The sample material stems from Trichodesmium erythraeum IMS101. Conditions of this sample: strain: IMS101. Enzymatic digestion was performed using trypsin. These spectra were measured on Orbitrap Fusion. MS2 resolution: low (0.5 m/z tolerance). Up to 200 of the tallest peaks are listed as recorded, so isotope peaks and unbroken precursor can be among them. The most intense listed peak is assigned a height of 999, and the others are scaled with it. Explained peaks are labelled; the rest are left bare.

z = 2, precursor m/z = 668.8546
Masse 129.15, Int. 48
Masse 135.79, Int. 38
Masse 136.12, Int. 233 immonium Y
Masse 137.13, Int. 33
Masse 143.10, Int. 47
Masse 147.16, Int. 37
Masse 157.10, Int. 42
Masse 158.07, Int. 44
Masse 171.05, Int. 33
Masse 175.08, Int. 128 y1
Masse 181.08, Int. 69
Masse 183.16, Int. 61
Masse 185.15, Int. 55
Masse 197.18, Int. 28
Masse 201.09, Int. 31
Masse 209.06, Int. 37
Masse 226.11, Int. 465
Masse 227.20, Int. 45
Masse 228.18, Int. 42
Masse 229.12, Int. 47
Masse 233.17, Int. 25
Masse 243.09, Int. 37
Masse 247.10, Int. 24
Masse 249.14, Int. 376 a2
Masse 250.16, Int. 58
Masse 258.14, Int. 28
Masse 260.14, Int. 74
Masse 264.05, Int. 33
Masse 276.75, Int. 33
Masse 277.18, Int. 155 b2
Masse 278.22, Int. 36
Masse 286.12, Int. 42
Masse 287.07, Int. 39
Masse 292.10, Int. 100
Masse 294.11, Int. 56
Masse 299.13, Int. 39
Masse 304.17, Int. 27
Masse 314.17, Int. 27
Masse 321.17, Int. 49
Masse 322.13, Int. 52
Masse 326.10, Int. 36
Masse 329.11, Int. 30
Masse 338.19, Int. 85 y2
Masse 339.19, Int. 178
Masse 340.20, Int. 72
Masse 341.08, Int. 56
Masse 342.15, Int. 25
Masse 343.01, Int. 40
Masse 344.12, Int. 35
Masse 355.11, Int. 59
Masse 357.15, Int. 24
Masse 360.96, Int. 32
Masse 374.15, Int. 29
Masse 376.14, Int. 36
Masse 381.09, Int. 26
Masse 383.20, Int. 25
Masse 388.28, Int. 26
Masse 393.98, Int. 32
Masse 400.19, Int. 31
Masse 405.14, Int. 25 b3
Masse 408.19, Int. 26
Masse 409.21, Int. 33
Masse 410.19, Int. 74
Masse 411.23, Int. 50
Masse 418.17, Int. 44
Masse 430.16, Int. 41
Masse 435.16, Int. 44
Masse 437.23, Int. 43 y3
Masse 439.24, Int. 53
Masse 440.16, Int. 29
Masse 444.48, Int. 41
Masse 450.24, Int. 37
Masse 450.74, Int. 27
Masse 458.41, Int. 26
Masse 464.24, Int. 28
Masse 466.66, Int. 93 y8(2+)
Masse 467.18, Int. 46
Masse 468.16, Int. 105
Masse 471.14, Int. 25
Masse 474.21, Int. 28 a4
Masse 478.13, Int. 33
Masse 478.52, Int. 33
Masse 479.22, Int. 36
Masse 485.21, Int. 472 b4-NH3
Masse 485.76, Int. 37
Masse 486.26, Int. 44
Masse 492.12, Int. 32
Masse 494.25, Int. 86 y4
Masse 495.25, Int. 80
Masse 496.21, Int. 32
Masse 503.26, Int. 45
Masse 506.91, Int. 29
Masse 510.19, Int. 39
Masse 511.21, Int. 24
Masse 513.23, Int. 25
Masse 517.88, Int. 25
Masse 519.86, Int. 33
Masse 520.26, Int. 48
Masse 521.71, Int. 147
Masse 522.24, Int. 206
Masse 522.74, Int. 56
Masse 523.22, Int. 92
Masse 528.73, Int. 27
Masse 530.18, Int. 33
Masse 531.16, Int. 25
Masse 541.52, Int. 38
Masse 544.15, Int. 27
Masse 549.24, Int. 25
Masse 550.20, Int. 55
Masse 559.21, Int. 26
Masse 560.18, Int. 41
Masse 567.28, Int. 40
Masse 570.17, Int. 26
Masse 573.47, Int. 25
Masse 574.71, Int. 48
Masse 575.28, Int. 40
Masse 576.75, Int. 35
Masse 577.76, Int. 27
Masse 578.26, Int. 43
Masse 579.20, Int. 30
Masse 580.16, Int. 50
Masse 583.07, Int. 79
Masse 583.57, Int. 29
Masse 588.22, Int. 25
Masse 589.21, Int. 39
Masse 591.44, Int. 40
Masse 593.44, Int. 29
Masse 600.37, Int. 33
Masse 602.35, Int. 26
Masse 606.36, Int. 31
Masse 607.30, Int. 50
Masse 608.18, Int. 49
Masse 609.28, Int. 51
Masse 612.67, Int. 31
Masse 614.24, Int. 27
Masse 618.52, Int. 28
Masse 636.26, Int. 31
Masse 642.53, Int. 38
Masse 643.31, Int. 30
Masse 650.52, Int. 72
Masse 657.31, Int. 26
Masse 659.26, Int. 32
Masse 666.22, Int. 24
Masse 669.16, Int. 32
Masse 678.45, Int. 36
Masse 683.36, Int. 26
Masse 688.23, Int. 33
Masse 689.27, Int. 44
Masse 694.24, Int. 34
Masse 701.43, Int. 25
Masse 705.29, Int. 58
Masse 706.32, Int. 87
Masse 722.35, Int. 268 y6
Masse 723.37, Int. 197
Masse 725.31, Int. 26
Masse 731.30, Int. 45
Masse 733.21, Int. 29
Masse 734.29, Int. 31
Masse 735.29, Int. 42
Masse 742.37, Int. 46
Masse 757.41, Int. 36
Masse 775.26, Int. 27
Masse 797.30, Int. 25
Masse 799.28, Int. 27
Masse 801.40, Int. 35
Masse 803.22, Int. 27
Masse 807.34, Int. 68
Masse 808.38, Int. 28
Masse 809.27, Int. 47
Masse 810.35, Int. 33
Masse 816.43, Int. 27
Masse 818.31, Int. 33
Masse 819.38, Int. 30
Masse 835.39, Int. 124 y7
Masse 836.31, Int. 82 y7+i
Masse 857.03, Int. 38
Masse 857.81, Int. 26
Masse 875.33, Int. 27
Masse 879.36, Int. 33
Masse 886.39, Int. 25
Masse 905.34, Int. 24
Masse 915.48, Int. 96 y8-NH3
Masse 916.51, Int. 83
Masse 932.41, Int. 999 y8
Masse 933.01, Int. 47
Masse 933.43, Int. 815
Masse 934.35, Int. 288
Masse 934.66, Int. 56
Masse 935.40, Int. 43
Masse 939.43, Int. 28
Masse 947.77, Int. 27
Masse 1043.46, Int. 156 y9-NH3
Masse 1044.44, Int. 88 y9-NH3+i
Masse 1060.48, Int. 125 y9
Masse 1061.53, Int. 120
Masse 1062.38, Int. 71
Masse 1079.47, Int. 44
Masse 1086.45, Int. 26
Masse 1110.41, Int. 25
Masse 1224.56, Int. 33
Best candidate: IYQPINNGVYR
Estimated confidence: secure
Close rivals: none found
Modified residues: none
Error: +0.8 ppm
Protein match: Glutathione S-transferase-like (Tery_4511, Q10W78)
Residues: 180-190
Organism: Trichodesmium erythraeum
Measured neutral mass: 1335.695 Da
Residues the ladder does not order: I1-Y2